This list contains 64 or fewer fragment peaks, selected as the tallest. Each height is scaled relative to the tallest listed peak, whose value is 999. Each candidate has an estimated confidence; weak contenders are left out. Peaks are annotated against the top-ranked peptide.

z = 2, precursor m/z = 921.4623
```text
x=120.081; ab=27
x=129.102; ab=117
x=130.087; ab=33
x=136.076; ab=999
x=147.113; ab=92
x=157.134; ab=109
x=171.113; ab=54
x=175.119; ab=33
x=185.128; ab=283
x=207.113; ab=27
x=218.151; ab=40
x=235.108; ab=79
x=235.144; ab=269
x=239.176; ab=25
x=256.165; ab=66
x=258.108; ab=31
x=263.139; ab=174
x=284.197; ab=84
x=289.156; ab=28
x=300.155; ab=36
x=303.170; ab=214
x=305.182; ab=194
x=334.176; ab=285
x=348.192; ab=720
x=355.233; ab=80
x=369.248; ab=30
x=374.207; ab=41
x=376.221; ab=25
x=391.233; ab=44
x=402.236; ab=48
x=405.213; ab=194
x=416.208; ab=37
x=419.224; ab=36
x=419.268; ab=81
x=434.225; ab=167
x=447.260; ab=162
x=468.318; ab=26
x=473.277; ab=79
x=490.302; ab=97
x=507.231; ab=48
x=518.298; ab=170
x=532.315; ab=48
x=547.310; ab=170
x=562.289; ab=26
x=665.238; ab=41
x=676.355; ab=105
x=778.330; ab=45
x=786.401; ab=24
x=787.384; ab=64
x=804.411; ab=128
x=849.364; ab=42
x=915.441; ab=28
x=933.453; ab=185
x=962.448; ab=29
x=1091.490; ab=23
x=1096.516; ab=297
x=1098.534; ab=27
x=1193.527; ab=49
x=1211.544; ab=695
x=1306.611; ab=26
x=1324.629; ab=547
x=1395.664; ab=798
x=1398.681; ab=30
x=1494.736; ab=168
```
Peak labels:
147.113 y1
218.151 y2
305.182 y3
434.225 y4
547.310 y5
676.355 y6
804.411 y7
933.453 y8
1096.516 y9
1211.544 y10
1324.629 y11
1395.664 y12
1494.736 y13
185.128 b2
348.192 b3
447.260 b4
518.298 b5
129.102 y1-H2O
130.087 y1-NH3
786.401 y7-H2O
787.384 y7-NH3
915.441 y8-H2O
1193.527 y10-H2O
1306.611 y11-H2O
157.134 a2
419.268 a4
490.302 a5
171.113 internal VA
207.113 internal AY-CO
235.108 internal AY
235.144 internal YV-CO
258.108 internal EQ
263.139 internal YV
284.197 internal VAL
300.155 internal ALD
334.176 internal AYV
405.213 internal AYVA
136.076 immonium Y
First choice: LAYVALDYEQELESAK
Match probability: 0.99
Modified residues: none | Chemical formula: C83H128N18O29 | Calculated monoisotopic mass: 1840.9095 Da | Mass error: +0.3 ppm | Explained intensity: 87% | Bonds covered: 14 of 15 | Protein: Actin (LOC100834364, I1IU49) | Protein positions: 218-233 | Taxon: Brachypodium distachyon | Order not shown by the fragments: L1-A2

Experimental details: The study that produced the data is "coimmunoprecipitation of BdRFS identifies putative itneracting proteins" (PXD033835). Origin (species): Brachypodium distachyon. Proteolytic enzyme: trypsin. The instrument in this experiment was Q Exactive HF. Processing: isotope clusters collapsed and converted to charge 1; other peaks left as measured.